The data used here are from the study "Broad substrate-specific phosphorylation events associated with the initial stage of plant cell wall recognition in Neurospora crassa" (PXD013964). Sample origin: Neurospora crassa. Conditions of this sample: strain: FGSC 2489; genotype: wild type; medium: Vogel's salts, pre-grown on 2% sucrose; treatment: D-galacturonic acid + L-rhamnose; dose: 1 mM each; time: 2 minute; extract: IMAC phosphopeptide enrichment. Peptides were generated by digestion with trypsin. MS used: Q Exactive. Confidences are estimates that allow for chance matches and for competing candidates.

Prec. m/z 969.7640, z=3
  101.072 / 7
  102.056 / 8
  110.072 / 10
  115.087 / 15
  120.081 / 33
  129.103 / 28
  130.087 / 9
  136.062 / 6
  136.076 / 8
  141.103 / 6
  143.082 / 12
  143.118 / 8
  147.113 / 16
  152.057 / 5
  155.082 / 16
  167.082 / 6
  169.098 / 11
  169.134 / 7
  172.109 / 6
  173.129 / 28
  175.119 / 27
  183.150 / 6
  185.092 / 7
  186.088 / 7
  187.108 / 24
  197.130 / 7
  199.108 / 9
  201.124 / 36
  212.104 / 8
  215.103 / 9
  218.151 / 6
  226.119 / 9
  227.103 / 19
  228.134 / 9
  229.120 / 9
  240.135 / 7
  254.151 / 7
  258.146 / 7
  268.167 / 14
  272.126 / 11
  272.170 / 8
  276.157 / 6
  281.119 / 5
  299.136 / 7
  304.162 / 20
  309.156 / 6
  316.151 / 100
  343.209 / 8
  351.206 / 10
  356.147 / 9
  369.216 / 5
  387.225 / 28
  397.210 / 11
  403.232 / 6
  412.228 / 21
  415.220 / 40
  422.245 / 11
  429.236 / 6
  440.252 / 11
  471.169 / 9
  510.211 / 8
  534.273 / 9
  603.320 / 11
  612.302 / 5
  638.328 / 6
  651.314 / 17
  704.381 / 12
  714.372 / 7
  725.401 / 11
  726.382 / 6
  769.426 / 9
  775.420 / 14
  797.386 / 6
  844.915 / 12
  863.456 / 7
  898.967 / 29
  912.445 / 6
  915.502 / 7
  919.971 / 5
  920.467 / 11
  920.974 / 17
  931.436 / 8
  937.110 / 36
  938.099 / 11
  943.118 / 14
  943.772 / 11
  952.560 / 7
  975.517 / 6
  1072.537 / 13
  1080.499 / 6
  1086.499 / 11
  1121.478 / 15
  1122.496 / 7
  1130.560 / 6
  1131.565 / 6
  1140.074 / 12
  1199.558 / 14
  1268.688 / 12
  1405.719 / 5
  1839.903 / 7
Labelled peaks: y1 +R at 175.12 | y2 +E at 304.16 | y5 +AFE at 651.31 | y9 at 1121.48 | y18^2 at 1086.50 | y20^2 +PE at 1199.56 | b2 +SV at 187.11 | b3 +R at 343.21 | b3^2 at 172.11 | b4 +S[+79.9663] at 510.21 | b2-H2O at 169.10 | b4-H3PO4 at 412.23 | b6-H3PO4 at 638.33 | b15-H3PO4^2 at 844.92 | p-H3PO4^3 at 937.11 | internal PEE at 356.15 | Imm-Q at 101.07 | Imm-E at 102.06 | Imm-F at 120.08
Best hit: SVRS[+79.9663]PEPQPELSQRDPEEDAFEER, 90%
Mods: phosphorylation on S4
Elemental formula: C118H184N35O49P
Theoretical neutral mass: 2906.2720 Da
Share of listed intensity explained: 24%
Species: Neurospora crassa
Measured neutral mass: 2906.270 Da
Order taken from the database: S1-V2, P5-E6, P7-D15, P16-D19, A20-E22